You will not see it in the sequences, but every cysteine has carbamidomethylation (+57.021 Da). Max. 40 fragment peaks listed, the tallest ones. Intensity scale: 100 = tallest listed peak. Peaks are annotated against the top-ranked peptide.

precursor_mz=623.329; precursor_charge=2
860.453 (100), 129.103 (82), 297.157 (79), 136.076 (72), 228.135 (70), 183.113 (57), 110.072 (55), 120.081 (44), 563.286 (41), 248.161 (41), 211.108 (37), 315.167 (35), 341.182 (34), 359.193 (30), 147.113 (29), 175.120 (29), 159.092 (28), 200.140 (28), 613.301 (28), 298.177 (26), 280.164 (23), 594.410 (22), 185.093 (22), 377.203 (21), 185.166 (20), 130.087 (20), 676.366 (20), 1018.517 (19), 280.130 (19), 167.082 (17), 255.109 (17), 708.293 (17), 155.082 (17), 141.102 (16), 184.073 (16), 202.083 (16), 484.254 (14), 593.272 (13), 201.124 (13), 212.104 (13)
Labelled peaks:
- 147.113: y(1) +K
- 248.161: y(2) +T
- 377.203: y(3) +E
- 563.286: y(4) +W
- 676.366: y(5) +L
- 860.453: y(7) +PS
- 1018.517: y(9) +SA
- 228.135: b(2) +LN
- 315.167: b(3) +S
- 129.103: y(1)-18
- 130.087: y(1)-17
- 359.193: y(3)-18
- 211.108: b(2)-17
- 297.157: b(3)-18
- 200.140: a(2)
- 167.082: int(PS-18)
- 183.113: int(SL-18)
- 184.073: int(NS-18)
- 185.093: int(PS)
- 201.124: int(SL)
- 202.083: int(NS)
- 280.164: int(PSL-18)
- 298.177: int(PSL)
- 484.254: int(PSLW)
- 613.301: int(PSLWE)
- 159.092: imm. W
Candidate: LNSAPSLWETK 99%
Molecular formula: C56H88N14O18
Calculated mass: 1244.6401 Da
Bonds covered: 8 of 10
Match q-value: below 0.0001
Protein: Leucine aminopeptidase 2 (ara-1, Q7S785)
Position in protein: 120-130
Measured neutral mass: 1244.643 Da
Stretches of unproven order: L1-N2, P5-S6

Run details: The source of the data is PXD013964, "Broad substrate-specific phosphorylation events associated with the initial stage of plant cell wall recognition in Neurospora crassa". The sample material stems from Neurospora crassa. Sample details: strain: FGSC 2489; genotype: wild type; medium: Vogel's salts, pre-grown on 2% sucrose; treatment: cellobiose; dose: 0.5%; time: 2 minute. The proteins were cleaved with trypsin. Tandem mass spectra were obtained on Q Exactive.